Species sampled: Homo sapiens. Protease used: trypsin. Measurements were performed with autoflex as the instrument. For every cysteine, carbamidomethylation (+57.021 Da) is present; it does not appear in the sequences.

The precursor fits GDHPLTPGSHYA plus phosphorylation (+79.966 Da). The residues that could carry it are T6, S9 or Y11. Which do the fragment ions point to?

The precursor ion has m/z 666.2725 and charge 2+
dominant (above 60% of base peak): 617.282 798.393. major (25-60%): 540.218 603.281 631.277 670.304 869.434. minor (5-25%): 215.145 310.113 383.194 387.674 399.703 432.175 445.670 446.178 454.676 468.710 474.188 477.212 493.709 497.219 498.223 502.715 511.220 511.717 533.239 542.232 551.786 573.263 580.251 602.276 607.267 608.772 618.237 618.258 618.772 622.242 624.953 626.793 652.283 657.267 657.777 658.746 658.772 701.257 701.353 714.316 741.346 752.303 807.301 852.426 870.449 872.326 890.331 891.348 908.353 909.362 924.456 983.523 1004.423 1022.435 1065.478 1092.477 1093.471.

It sits on T6: GDHPLT[+79.9663]PGSHYA. y4 at 477.212, y6 at 631.277 and b6 at 701.257: consistent with T6, not with S9. Compatible with y4 at 477.212, b10^2 at 540.218 and y6 at 631.277: T6. Not compatible: Y11.

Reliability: 99%
Peak labels: b3 = 310.113, y4 = 477.212, y9-18^2 = 502.715, y9^2 = 511.717, b10^2 = 540.218, int. PGSHY = 542.232, y10^2 = 580.251, b6-98 = 603.281, precursor-98^2 = 617.282, y6 = 631.277, precursor-18^2 = 657.267, b6 = 701.257, y7-98 = 714.316, y9-98 = 924.456, y9-18 = 1004.423, y9 = 1022.435